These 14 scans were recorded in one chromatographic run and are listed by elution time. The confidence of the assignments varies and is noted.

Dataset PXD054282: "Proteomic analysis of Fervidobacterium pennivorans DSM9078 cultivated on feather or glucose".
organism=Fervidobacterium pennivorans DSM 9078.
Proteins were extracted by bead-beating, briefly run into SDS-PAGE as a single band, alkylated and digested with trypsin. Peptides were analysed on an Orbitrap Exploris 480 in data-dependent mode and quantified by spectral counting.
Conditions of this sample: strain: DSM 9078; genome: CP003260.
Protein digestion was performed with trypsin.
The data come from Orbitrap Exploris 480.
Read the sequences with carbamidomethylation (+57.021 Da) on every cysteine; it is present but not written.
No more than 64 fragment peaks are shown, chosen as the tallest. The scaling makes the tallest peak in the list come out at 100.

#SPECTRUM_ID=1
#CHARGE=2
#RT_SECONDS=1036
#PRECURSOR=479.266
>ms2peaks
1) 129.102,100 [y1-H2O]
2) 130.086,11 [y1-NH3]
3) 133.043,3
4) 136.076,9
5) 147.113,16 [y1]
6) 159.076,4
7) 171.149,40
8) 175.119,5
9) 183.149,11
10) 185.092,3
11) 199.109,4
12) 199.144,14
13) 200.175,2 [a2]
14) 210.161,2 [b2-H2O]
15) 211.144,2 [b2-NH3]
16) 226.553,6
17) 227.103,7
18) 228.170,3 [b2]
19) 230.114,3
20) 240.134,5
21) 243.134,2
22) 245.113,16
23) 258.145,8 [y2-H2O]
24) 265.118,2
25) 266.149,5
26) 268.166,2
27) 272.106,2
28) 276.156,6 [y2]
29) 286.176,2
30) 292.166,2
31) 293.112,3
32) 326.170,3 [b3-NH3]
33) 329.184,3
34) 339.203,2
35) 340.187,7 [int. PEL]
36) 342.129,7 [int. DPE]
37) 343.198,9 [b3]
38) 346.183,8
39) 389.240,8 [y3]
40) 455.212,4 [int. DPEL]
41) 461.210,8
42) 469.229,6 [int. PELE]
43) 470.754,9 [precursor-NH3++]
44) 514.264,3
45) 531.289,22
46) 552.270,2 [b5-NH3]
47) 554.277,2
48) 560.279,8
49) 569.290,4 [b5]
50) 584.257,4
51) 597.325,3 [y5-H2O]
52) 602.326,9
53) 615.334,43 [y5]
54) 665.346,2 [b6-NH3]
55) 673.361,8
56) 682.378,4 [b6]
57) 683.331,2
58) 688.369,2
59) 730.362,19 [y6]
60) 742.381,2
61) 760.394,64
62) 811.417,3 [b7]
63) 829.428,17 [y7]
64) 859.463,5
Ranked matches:
1. KVDPELEK, confident, 99%
Calculated mass: 956.5179 Da | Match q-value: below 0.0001 | Protein's organism: Fervidobacterium pennivorans | Neutral mass: 956.517 Da | Order not fixed by the main ion series: P4-E5

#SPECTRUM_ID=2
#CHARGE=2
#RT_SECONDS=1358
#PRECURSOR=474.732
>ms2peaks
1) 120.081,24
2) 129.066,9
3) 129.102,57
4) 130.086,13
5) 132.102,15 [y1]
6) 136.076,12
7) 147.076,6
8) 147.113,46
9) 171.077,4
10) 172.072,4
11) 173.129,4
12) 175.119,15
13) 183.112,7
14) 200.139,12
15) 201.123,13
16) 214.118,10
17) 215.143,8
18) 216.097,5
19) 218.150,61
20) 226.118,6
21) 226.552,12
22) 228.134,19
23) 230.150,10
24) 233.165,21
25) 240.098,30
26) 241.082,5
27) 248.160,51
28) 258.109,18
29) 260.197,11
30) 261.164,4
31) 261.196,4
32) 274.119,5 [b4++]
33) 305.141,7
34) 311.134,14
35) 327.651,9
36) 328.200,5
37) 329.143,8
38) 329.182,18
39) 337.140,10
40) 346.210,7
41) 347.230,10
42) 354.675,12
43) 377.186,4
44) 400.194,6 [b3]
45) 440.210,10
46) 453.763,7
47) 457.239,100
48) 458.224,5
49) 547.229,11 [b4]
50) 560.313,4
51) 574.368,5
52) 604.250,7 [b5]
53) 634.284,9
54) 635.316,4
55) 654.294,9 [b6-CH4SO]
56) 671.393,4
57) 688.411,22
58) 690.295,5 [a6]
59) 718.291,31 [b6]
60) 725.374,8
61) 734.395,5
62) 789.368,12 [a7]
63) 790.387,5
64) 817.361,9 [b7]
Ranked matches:
1. RNEM(ox)GNVL, likely, 70%
Neutral mass: 947.449 Da

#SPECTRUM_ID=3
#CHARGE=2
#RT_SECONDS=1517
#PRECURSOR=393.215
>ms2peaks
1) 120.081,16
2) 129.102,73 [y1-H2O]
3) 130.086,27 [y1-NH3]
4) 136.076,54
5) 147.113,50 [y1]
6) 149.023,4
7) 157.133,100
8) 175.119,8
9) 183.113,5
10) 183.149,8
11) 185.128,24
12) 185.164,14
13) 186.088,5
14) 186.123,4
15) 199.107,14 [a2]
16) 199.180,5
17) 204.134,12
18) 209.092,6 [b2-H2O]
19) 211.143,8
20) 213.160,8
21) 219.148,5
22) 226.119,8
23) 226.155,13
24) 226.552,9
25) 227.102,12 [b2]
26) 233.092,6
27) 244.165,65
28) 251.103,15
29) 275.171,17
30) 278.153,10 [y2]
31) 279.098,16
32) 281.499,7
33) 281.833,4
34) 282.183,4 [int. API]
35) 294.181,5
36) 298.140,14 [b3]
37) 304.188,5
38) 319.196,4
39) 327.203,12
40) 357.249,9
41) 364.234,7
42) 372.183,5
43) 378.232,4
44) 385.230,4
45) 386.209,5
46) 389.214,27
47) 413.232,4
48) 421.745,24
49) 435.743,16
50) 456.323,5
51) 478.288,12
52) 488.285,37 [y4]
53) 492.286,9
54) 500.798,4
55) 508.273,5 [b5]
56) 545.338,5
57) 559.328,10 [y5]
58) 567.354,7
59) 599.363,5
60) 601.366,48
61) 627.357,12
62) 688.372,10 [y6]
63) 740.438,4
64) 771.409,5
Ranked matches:
1. PEAPIMK, probable, 95%
Calculated mass: 784.4153 Da | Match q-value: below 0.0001 | Protein's organism: Fervidobacterium pennivorans | Neutral mass: 784.415 Da | Order not fixed by the main ion series: P4-I5

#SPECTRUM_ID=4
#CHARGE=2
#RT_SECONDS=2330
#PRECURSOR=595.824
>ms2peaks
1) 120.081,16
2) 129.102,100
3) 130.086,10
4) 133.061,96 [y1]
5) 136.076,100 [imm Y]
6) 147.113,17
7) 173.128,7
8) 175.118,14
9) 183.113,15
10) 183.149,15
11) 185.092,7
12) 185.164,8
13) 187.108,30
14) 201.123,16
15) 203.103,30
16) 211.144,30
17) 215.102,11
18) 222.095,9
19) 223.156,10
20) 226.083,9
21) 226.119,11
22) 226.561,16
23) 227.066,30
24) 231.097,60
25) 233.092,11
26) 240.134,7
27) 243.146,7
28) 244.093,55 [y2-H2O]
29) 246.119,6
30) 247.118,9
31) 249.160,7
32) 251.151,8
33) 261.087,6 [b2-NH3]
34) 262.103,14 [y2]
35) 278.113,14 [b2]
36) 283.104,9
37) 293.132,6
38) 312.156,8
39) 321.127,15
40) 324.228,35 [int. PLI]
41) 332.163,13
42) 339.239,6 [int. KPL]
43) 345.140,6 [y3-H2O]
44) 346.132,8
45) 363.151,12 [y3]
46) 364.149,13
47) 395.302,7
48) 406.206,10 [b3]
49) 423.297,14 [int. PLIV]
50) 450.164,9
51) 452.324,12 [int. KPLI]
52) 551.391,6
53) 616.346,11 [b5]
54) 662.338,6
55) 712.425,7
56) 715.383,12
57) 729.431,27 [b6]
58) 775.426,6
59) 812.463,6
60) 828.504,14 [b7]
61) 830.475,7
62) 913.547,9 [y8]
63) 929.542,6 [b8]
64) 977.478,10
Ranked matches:
1. YNKPLIVTEN, confident, 99%
Calculated mass: 1189.6343 Da | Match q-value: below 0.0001 | Protein's organism: Fervidobacterium pennivorans | Neutral mass: 1189.633 Da | Order not fixed by the main ion series: Y1-N2, P4-L5

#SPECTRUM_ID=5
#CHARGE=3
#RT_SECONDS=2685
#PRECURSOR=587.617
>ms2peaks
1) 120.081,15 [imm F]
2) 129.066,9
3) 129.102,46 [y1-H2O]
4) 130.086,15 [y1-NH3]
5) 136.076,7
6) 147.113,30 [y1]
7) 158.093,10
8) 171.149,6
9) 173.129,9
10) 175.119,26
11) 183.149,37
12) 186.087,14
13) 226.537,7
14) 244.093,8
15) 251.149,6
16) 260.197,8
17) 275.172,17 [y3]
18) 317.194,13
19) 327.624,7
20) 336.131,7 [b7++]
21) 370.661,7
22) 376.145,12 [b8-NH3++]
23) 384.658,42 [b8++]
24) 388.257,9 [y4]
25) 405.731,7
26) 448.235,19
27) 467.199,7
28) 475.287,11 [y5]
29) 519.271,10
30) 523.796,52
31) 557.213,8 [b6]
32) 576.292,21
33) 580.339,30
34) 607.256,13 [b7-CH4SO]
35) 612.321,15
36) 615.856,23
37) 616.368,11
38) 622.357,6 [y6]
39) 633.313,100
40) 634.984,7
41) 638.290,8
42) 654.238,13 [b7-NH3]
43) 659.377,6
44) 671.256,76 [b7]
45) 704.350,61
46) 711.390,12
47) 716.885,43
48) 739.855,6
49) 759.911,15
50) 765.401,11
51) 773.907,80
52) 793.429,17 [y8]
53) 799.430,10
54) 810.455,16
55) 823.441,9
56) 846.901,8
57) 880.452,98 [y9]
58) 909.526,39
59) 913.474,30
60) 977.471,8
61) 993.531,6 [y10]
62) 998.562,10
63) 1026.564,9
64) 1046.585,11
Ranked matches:
1. GM(ox)HSGANPISGNFSLGAK, probable, 95%
2. GMH(ox)SGANPISGNFSLGAK, unlikely, 5%
The fragments leave the site open.
Calculated mass: 1759.8312 Da | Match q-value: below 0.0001 | Protein's organism: Fervidobacterium pennivorans | Neutral mass: 1759.829 Da | Order not fixed by the main ion series: G1-A6, G11-N12, G16-A17

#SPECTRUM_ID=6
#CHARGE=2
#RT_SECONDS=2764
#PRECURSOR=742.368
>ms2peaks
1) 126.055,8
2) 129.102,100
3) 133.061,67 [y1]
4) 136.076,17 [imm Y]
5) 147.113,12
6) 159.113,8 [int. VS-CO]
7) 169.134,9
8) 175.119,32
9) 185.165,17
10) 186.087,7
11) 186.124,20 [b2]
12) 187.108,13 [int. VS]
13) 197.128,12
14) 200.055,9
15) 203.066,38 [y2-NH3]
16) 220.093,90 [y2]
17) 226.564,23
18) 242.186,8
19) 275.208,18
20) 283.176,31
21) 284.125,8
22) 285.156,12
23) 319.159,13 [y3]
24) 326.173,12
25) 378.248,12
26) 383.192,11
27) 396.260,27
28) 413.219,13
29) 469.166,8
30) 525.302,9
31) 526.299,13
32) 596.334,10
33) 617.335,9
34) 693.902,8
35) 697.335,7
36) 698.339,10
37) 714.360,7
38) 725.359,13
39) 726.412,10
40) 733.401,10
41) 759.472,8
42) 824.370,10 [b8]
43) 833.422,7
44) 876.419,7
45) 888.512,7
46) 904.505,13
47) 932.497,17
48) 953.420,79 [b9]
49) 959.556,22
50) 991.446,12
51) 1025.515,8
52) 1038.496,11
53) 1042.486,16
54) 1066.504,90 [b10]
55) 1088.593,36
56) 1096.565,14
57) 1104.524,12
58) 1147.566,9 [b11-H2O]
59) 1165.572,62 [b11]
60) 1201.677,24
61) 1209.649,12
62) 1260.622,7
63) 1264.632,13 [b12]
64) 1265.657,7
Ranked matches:
1. KGVSYSSDEIVVSN, confident, 99%
Calculated mass: 1482.7202 Da | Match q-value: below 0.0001 | Protein's organism: Fervidobacterium pennivorans | Neutral mass: 1482.721 Da | Order not fixed by the main ion series: K1-G2, V3-D8

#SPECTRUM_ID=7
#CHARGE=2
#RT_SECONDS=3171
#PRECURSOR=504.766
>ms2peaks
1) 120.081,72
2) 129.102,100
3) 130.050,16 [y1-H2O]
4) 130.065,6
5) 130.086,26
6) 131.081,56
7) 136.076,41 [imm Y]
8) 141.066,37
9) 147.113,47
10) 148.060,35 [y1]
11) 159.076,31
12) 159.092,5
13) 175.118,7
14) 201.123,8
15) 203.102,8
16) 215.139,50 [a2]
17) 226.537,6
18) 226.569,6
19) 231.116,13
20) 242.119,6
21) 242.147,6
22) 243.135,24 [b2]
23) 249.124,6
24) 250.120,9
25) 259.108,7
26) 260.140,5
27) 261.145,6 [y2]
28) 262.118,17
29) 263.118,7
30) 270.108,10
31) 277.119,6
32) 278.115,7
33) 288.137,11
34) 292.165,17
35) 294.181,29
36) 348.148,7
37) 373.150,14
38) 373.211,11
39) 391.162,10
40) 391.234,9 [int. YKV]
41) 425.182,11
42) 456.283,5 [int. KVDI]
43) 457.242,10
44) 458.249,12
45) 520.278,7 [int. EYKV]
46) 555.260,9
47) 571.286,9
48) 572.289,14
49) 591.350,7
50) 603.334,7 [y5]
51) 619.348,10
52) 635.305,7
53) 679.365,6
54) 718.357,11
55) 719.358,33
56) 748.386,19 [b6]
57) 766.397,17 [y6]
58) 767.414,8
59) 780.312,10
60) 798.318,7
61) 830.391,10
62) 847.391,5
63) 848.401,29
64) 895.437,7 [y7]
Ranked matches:
1. LEYKVDIE, confident, 98%
Calculated mass: 1007.5175 Da | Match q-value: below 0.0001 | Protein's organism: Fervidobacterium pennivorans | Neutral mass: 1007.517 Da | Order not fixed by the main ion series: K4-D6

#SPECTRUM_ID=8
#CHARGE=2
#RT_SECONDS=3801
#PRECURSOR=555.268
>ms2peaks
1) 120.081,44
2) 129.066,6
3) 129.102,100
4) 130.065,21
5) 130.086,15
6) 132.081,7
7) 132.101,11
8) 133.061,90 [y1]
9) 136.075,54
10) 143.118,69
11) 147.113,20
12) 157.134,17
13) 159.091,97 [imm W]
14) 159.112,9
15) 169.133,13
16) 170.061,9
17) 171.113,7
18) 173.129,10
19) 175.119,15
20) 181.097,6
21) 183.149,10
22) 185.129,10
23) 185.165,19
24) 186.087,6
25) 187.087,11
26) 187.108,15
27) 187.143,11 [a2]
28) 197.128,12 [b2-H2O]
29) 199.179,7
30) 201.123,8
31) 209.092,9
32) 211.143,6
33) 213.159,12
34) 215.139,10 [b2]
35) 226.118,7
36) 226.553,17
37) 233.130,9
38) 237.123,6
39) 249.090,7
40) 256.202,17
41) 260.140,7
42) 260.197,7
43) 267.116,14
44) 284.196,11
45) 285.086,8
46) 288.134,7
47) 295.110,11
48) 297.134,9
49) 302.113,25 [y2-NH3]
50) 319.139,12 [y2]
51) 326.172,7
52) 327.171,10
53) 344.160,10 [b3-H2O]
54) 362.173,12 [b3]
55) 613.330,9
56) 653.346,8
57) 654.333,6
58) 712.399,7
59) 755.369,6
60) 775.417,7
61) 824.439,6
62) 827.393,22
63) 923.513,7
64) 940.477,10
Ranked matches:
1. ITM(ox)LGGTTWN, possible, 55%
Neutral mass: 1108.521 Da

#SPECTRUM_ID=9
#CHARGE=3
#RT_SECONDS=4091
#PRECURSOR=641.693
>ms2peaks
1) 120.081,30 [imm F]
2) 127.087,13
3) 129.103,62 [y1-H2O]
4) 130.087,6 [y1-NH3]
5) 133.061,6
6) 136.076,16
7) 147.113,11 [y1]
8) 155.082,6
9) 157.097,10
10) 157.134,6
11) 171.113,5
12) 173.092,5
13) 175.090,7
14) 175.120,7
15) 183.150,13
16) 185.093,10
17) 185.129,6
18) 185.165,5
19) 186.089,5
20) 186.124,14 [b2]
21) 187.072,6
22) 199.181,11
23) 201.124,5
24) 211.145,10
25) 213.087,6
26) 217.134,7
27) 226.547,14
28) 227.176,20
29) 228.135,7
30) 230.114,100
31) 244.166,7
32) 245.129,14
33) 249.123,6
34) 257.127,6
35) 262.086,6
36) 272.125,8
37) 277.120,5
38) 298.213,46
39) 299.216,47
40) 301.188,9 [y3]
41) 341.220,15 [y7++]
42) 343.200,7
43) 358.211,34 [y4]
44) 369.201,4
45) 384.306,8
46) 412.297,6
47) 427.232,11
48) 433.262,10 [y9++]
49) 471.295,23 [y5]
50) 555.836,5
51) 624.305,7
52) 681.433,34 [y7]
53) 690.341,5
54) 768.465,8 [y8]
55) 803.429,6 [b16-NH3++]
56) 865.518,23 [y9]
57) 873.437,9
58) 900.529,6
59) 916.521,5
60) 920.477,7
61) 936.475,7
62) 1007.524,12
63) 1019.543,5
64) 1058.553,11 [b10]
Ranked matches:
1. GKPFILGETDPSPIIGPGK, probable, 90%
Calculated mass: 1922.0513 Da | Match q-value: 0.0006 | Protein's organism: Fervidobacterium pennivorans | Neutral mass: 1922.057 Da | Order not fixed by the main ion series: G1-K2, P3-D10, P13-I14, P17-G18

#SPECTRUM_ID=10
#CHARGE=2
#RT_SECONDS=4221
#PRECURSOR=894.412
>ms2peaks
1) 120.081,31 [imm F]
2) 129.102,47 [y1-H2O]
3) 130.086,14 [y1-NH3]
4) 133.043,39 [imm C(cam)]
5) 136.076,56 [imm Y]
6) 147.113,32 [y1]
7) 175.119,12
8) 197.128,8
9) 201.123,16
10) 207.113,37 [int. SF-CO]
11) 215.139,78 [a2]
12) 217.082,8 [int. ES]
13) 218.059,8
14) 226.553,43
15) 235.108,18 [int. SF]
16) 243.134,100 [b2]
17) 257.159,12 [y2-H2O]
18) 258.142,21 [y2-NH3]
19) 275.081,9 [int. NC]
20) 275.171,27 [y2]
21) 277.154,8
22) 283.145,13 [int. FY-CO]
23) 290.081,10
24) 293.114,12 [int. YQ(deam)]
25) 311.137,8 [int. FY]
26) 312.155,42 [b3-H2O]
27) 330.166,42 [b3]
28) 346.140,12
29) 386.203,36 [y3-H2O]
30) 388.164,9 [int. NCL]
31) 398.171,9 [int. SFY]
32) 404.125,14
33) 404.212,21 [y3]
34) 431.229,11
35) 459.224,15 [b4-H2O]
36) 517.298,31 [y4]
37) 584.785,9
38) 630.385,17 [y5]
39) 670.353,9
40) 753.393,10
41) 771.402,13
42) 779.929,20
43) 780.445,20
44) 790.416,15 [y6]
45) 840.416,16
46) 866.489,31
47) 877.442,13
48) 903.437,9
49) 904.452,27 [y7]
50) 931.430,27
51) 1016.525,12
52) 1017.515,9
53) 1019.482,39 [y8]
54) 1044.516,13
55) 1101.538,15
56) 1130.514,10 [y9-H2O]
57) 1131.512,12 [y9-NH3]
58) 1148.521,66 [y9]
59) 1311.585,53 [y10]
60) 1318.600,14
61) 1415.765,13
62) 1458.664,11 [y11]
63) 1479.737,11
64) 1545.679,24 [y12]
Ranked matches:
1. LESFYQ(deam)DNCLLEQK, confident, 99%
Calculated mass: 1786.8084 Da | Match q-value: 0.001 | Protein's organism: Fervidobacterium pennivorans | Neutral mass: 1786.809 Da | Order not fixed by the main ion series: L1-E2

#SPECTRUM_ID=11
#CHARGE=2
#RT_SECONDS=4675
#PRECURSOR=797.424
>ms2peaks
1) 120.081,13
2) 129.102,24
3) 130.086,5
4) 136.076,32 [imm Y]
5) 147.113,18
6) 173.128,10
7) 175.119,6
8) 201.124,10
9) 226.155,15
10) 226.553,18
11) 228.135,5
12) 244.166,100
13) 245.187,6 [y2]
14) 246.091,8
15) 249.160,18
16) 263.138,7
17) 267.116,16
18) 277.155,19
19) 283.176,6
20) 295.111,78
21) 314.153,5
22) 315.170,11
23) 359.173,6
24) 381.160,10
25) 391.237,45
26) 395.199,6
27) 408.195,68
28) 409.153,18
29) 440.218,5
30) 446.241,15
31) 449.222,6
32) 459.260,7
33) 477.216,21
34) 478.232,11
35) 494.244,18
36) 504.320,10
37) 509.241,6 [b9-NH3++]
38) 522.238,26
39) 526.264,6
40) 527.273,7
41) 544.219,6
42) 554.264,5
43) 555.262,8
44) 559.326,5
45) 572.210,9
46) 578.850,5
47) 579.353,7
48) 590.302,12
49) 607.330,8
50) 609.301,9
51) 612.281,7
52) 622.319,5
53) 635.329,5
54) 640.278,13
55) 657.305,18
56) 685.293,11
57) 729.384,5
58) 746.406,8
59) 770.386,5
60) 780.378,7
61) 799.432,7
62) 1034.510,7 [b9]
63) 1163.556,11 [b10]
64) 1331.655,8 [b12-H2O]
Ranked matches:
1. KLIENTGYDEVSLL, possible, 60%
Neutral mass: 1592.833 Da

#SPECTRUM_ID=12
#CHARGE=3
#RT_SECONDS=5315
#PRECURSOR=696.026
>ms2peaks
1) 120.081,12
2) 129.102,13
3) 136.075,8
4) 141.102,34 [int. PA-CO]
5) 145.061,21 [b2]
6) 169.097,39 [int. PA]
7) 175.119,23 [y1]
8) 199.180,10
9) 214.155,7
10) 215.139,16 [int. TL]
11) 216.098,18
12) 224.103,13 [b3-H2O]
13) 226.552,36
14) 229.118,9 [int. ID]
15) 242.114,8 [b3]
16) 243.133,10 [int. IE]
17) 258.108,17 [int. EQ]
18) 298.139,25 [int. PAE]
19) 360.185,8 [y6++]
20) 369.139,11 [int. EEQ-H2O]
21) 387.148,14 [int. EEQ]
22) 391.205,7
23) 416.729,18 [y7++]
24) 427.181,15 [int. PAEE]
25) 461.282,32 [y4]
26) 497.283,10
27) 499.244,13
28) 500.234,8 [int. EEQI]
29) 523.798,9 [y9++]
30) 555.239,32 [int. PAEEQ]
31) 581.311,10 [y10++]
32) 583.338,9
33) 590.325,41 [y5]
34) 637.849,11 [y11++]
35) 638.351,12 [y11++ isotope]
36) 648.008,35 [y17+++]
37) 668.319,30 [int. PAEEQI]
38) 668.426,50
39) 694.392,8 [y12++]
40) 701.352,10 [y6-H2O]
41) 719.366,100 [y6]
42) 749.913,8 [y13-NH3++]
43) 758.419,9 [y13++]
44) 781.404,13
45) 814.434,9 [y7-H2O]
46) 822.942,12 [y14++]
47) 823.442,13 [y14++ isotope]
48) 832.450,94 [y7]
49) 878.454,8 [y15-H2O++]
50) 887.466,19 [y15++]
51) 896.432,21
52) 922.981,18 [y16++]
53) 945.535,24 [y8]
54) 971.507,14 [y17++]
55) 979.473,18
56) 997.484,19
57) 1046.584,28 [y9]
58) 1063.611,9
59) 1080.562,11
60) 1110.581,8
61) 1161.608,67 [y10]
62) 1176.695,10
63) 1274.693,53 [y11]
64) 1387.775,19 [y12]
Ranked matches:
1. GSPAEEQIIDTLIEEGTKR, confident, 99%
Calculated mass: 2085.0590 Da | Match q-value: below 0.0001 | Protein's organism: Fervidobacterium pennivorans | Neutral mass: 2085.056 Da | Order not fixed by the main ion series: G1-S2, G16-K18

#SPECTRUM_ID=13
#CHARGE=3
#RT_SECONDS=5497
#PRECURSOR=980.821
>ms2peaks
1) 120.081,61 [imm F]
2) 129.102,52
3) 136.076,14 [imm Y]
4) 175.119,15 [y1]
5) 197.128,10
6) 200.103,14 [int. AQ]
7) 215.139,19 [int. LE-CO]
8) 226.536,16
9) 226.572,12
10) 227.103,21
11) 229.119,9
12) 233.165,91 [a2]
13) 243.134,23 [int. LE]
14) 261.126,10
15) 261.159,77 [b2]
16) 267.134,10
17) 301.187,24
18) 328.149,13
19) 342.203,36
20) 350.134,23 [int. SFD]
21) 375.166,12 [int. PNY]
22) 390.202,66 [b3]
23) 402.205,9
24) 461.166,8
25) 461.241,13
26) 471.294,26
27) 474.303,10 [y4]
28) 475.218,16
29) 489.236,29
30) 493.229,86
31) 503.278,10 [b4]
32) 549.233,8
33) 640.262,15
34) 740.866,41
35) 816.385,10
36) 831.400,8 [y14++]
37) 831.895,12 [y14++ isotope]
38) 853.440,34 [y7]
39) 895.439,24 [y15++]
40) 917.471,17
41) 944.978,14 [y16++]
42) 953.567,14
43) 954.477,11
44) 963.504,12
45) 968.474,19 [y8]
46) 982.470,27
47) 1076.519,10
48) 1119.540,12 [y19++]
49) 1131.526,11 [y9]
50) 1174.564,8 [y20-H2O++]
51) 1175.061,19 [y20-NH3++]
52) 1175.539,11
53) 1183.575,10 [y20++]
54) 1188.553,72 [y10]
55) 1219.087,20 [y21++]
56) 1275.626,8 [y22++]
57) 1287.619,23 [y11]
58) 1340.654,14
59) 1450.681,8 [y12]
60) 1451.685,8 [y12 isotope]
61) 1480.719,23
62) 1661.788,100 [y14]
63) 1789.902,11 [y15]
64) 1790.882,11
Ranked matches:
1. FLEIAQSFDVKPNYVGYDSYESVIR with an M+1 precursor, confident, 99%
Calculated mass: 2938.4389 Da | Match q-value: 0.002 | Protein's organism: Fervidobacterium pennivorans | Neutral mass: 2939.441 Da (M+1 peak) | Order not fixed by the main ion series: F1-L2, S7-D9, P12-N13, S19-E21, S22-I24

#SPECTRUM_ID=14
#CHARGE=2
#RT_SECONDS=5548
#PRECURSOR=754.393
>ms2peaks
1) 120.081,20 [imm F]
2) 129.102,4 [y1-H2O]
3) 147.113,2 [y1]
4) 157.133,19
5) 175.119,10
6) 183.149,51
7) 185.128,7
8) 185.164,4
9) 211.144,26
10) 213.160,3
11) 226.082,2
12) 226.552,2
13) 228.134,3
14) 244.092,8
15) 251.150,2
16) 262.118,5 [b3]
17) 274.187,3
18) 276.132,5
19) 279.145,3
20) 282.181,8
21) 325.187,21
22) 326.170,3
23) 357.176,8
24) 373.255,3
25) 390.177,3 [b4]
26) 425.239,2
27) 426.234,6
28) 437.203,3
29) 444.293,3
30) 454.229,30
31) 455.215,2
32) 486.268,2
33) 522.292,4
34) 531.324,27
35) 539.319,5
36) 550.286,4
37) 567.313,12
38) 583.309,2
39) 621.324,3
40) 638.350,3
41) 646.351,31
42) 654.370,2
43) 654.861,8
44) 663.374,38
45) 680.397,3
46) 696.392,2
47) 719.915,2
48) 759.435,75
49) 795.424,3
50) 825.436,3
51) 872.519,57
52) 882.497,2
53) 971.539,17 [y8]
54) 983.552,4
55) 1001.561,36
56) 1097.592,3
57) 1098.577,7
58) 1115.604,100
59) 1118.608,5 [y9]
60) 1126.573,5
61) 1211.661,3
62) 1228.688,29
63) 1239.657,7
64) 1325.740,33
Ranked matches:
1. GGFQFPEVEKLEK, possible, 40%
Neutral mass: 1506.771 Da